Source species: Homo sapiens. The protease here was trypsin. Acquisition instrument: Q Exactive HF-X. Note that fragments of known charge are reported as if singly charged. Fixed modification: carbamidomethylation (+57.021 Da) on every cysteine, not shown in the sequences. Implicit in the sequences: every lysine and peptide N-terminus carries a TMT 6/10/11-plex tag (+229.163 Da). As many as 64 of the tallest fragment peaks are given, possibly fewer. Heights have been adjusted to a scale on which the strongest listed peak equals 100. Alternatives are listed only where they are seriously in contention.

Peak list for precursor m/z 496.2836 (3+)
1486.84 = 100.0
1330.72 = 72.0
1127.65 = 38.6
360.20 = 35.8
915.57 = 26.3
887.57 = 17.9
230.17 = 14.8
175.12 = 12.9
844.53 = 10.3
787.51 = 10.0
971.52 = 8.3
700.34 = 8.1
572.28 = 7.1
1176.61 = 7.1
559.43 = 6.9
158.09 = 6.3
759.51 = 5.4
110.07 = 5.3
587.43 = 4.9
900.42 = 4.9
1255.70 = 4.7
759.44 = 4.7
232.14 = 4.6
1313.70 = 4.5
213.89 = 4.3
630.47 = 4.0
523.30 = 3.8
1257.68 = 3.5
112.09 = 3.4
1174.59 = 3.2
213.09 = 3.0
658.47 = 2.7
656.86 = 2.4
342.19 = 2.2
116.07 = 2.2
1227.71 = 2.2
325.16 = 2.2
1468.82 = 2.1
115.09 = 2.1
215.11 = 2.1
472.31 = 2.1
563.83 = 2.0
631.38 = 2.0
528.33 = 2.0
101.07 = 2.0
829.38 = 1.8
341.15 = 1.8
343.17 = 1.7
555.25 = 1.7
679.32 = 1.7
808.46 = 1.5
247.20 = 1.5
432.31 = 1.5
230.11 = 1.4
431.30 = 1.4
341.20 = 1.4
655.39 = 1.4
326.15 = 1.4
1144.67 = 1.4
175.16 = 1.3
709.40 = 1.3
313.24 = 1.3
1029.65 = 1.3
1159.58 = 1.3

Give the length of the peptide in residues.
10 residues.

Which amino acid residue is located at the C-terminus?
It is arginine (R).

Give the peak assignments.
| m/z | ion |
|---|---|
| 175.12 | y1 |
| 232.14 | y2 |
| 360.20 | y3 |
| 572.28 | y5 |
| 700.34 | y7 |
| 829.38 | y8 |
| 900.42 | y9 |
| 587.43 | b1 |
| 658.47 | b2 |
| 787.51 | b3 |
| 844.53 | b4 |
| 915.57 | b5 |
| 1127.65 | b7 |
| 1255.70 | b8 |
| 656.86 | b9++ |
| 158.09 | y1-NH3 |
| 215.11 | y2-NH3 |
| 342.19 | y3-H2O |
| 343.17 | y3-NH3 |
| 555.25 | y5-NH3 |
| 559.43 | a1 |
| 630.47 | a2 |
| 759.51 | a3 |
| 887.57 | a5 |
| 1227.71 | a8 |
| 1486.84 | p |
| 213.09 | int PN[Deamidated] |
| 341.15 | int PN[Deamidated]Q |
| 101.07 | immonium Q |
| 112.09 | immonium R-NH3 |
| 230.17 | cleaved tag |

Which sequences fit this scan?
#1 KAEGAPN[Deamidated]QGR (confidence 0.99)

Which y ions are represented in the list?
y1, y2, y3, y5, y7, y8 and y9.